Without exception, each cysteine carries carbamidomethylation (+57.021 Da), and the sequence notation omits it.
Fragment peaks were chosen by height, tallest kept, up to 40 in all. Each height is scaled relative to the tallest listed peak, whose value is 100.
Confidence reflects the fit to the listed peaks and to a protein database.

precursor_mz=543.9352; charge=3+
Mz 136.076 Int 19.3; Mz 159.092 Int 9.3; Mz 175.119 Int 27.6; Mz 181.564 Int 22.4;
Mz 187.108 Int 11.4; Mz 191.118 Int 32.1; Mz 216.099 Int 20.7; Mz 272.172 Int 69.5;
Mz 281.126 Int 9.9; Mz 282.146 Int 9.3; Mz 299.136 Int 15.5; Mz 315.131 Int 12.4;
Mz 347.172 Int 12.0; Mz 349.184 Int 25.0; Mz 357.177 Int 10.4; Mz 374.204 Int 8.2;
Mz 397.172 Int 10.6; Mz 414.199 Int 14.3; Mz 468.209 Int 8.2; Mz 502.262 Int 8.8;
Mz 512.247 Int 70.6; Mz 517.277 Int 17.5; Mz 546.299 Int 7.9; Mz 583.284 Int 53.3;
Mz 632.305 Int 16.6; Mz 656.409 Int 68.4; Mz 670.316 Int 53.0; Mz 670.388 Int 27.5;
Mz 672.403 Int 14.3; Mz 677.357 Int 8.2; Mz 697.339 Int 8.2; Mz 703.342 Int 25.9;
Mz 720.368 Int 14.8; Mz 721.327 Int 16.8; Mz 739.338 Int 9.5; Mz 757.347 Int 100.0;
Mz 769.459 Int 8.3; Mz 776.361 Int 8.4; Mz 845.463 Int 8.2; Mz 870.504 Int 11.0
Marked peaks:
ion	m/z
y1	175.12
y3	349.18
y4	512.25
y5	583.28
y6	670.32
y7	757.35
b3	347.17
b4	517.28
b5	632.31
b6	703.34
y7-H2O	739.34
y12-H2O 2+	697.34
a2	191.12
internal K[+42.0106]DA	357.18
internal QK[+42.0106]D	414.20
imm(Y)	136.08
Match: AFQK[+42.0106]DAK[+42.0106]SSAYSSR
Estimated confidence: 98%
Alternatives: none close
From protein: Large ribosomal subunit protein uL18 (RPL5, P26321) | Residues: 2-15 | Taxon: Saccharomyces cerevisiae | Observed mass: 1628.784 Da | Order not shown by the fragments: A1-Q3

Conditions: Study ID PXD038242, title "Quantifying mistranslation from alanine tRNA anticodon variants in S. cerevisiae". Organism: Saccharomyces cerevisiae. Bead-beating lysis, reduction/alkylation, LysC digestion (or Sulfo-NHS acetylation plus trypsin for Lys variants), C18 stage-tip desalting; C18 nanoLC 95-min gradient, Orbitrap Eclipse data-dependent HCD MS/MS. Proteolytic enzyme: trypsin. Which instrument and fragmentation? Orbitrap Eclipse and HCD.